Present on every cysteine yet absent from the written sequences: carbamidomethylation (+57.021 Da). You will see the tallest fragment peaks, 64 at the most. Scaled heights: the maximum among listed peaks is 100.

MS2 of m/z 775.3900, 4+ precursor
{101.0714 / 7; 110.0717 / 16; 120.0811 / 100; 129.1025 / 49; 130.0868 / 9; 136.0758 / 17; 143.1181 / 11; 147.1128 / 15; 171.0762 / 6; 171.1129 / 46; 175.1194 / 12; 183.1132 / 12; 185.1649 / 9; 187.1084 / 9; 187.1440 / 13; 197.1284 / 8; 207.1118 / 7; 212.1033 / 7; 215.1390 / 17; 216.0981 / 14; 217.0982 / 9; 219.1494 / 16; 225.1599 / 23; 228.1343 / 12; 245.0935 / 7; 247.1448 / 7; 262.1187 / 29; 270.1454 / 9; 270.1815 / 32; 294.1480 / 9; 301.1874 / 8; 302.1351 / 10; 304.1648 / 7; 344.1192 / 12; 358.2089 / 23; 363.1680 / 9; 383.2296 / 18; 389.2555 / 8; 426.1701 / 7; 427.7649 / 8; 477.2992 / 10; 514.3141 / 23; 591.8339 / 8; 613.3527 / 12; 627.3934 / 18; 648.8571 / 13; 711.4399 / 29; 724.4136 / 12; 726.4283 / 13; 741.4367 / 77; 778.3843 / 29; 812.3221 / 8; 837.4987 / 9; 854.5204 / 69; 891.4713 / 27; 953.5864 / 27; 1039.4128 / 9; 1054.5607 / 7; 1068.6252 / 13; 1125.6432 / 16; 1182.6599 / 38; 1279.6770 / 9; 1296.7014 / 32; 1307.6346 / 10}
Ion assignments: 147.1128 = y1+, 358.2089 = y3+, 514.3141 = y4+, 627.3934 = y5+, 741.4367 = y6+, 854.5204 = y7+, 427.7649 = y7++, 953.5864 = y8+, 477.2992 = y8++, 1068.6252 = y9+, 1125.6432 = y10+, 1182.6599 = y11+, 591.8339 = y11++, 1296.7014 = y12+, 648.8571 = y12++, 171.1129 = b2+, 270.1815 = b3+, 129.1025 = y1-H2O+, 130.0868 = y1-NH3+, 724.4136 = y6-NH3+, 837.4987 = y7-NH3+, 1279.6770 = y12-NH3+, 143.1181 = a2+, 187.1440 = int(TL-CO), 197.1284 = int(TL-H2O), 212.1033 = int(PN), 215.1390 = int(TL), 216.0981 = int(NT), 219.1494 = int(VF-CO), 228.1343 = int(LN), 247.1448 = int(VF), 262.1187 = int(FN), 304.1648 = int(GVF), 344.1192 = int(NGGD), 363.1680 = int(FNT), 101.0714 = imm Q, 110.0717 = imm H, 120.0811 = imm F
Assignment: IGVFNTSGGSHSGQNSGTLNGGDVINLRPNK as its M+1 isotope (0.55) / IGVFN(deam)TSGGSHSGQNSGTLNGGDVINLRPNK (0.15) / IGVFNTSGGSHSGQN(deam)SGTLNGGDVINLRPNK (0.10) / IGVFNTSGGSHSGQ(deam)NSGTLNGGDVINLRPNK (0.05)
Protein: Ras-related protein Rab-23 (RAB23, Q9ULC3) | Protein positions: 191-221 | Species: Homo sapiens | Neutral mass: 3097.531 Da (M+1 peak)

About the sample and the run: In terms of species, the sample is from Homo sapiens. Experimental condition: material: primary fibroblasts; treatment: untreated control; extract: cytoplasmic fraction; method: LC-MS/MS data-dependent, Q Exactive, label-free. Enzymatic digestion was performed using trypsin. Dissociation method: HCD.